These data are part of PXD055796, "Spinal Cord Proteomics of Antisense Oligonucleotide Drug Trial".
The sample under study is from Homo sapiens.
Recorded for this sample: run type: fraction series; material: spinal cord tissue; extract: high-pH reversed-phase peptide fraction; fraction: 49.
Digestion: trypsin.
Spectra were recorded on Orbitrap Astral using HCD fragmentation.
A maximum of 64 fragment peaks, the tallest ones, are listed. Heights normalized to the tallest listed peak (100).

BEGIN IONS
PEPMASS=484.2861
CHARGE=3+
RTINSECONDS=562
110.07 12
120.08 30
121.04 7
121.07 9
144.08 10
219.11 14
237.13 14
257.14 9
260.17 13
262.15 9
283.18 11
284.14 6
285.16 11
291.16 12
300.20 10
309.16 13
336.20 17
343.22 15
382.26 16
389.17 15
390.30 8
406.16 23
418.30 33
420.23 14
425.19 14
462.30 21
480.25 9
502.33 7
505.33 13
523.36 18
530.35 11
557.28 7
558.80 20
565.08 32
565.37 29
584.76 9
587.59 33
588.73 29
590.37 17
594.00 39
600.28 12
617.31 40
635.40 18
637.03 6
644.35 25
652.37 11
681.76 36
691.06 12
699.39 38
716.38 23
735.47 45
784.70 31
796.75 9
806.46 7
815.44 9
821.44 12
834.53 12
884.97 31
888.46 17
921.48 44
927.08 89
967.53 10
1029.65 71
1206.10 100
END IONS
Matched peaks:
y2 +SR: 262.15
y4 +FA: 480.25
y5 +H: 617.31
y5^2: 309.16
y6 +V: 716.38
y7 +V: 815.44
b1 +(tmtpro)-L: 418.30
b2 +F: 565.37
b4 +AV: 735.47
b5 +V: 834.53
y5-17: 600.28
a1: 390.30
internal-VVH: 336.20
immonium H: 110.07
immonium F: 120.08
ID: (tmtpro)-LFAVVHFASR (secure)
Modifications: a TMTpro tag on the N-terminus; Formula: C63[13C]7H108N16[15N]2O15; Calculated monoisotopic mass: 1449.8417 Da; Error: -3.6 ppm; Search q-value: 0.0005; Protein match: Large ribosomal subunit protein bL21m (MRPL21, Q7Z2W9); Residues the ladder does not order: F7-A8, S9-R10